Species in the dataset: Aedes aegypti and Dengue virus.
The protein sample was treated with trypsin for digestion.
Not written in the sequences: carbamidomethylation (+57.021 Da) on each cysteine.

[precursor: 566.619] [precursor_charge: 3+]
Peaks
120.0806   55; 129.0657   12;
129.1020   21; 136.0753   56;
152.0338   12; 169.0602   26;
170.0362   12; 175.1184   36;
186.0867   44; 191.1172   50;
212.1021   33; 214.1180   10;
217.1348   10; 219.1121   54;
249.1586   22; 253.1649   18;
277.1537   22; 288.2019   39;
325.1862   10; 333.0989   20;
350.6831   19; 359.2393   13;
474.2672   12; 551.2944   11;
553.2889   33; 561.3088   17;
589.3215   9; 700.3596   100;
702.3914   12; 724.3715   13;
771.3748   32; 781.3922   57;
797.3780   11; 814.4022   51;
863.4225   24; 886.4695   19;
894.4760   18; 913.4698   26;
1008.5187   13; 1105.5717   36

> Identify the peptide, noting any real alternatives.
GQYLMPNIGYGSNKR - 99%

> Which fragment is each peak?
136.0753 is Imm-Y, 169.0602 is b2-NH3, 175.1184 is y1, 186.0867 is b2, 325.1862 is int PNI, 553.2889 is y10++, 561.3088 is y5, 724.3715 is y6, 781.3922 is y7, 894.4760 is y8, 1008.5187 is y9, 1105.5717 is y10

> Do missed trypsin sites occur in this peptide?
n = 1; after K14.